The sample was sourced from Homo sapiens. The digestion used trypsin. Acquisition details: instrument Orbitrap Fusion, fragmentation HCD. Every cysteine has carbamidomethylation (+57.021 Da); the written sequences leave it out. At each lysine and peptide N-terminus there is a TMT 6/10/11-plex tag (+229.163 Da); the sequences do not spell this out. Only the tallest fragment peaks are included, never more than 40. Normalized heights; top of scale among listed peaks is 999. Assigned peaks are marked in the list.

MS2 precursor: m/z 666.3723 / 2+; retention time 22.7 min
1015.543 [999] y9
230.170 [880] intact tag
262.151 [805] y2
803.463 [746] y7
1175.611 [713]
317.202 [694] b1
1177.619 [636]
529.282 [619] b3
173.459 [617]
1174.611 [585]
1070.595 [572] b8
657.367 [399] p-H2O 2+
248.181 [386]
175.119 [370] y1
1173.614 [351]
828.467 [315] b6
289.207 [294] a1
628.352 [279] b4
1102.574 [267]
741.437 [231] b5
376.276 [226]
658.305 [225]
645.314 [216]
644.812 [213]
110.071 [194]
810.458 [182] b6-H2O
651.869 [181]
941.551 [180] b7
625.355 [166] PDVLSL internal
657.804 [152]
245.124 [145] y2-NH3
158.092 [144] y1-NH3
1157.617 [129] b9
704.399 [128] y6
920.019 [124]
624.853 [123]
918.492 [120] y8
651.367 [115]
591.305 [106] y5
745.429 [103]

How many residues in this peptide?
It contains 10 residues.

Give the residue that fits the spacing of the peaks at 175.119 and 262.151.
gap=87.032; residue=serine (S); residue mass=87.032

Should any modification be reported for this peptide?
No, nothing to report.

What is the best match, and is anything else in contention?
1. SPDVLSLESR	99%

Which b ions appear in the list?
b1, b3, b4, b5, b6, b7, b8 and b9.